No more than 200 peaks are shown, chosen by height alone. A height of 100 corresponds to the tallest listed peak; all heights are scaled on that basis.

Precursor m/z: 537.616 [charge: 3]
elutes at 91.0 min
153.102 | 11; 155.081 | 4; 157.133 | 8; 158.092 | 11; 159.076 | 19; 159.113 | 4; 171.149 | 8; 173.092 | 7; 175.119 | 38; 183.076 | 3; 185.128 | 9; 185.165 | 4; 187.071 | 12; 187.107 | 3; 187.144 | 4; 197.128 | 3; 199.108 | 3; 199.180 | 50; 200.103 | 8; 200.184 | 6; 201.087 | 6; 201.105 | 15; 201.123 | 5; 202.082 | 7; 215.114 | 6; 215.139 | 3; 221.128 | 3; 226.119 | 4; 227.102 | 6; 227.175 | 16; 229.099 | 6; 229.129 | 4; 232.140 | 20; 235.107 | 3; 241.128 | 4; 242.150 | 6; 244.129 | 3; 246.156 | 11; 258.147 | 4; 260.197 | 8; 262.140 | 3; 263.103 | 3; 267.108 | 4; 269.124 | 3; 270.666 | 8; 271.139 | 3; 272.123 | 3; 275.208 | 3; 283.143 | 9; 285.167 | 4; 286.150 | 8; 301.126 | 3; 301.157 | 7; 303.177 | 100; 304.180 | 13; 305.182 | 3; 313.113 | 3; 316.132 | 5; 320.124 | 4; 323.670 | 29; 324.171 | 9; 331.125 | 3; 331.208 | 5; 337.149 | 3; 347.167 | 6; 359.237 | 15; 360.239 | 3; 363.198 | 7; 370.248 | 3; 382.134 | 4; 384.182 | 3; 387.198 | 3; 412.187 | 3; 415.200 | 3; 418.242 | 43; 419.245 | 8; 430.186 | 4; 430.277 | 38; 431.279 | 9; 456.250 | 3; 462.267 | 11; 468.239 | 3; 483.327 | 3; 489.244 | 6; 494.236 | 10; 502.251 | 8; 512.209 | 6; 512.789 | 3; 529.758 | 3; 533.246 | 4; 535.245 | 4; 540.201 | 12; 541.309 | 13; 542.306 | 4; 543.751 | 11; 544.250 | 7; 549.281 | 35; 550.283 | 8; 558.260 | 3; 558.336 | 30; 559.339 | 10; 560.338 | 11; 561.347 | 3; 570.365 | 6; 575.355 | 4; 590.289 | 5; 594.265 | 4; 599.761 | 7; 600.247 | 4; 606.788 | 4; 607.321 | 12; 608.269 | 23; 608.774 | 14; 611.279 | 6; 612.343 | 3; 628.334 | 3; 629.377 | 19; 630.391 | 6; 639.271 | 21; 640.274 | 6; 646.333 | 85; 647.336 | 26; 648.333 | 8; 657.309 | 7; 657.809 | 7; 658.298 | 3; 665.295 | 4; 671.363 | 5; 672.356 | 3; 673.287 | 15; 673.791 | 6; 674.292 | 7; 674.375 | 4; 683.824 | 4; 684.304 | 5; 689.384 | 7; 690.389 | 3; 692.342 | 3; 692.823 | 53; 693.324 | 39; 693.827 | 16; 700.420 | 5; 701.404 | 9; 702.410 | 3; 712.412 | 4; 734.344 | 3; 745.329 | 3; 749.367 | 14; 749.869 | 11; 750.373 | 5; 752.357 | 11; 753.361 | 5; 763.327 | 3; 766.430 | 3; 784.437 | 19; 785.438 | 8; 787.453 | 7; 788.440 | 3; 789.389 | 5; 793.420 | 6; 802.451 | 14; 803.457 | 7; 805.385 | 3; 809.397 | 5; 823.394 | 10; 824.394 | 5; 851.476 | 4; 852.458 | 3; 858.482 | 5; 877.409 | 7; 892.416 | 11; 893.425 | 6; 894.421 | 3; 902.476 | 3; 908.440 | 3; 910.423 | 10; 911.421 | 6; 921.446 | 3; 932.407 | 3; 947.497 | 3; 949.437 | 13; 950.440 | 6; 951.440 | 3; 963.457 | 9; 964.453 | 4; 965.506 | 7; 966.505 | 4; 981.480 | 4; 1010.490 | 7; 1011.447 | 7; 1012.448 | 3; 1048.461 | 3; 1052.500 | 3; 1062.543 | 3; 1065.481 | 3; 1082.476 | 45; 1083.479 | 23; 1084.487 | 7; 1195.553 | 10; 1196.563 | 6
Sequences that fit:
#1 KLQLSMTYPMSVGR: near certain
Molecular formula: C70H119N19O20S2
Monoisotopic mass: 1609.8320 Da
Intensity explained: 24%
Bond coverage: 11 of 13
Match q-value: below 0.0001
Taxon: Ruegeria pomeroyi
Observed mass: 1609.826 Da
Peak identities:
| m/z | ion |
|---|---|
| 175.119 | y1 |
| 232.140 | y2 |
| 331.208 | y3 |
| 418.242 | y4 |
| 549.281 | y5 |
| 646.333 | y6 |
| 323.670 | y6^2+ |
| 809.397 | y7 |
| 370.248 | b3 |
| 483.327 | b4 |
| 570.365 | b5 |
| 701.404 | b6 |
| 802.451 | b7 |
| 965.506 | b8 |
| 158.092 | y1-NH3 |
| 215.114 | y2-NH3 |
| 784.437 | b7-H2O |
| 947.497 | b8-H2O |
| 226.119 | SVG-H2O internal |
| 244.129 | SVG internal |
| 316.132 | PMS internal |
| 415.200 | PMSV internal |
| 324.171 | y6^2+ isotope |
| 419.245 | y4 isotope |
| 550.283 | y5 isotope |
| 647.336 | y6 isotope |
| 648.333 | y6 2nd isotope |
| 702.410 | b6 isotope |
| 785.438 | b7-H2O isotope |
| 803.457 | b7 isotope |
| 966.505 | b8 isotope |

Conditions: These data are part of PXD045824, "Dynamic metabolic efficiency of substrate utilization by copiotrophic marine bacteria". Species listed for the study: Alteromonas macleodii and Ruegeria pomeroyi DSS-3. Recorded for this sample: strain: DSS-3; material: cells; medium: acetate. Digestion of the proteins employed trypsin. Acquisition instrument: Orbitrap Fusion.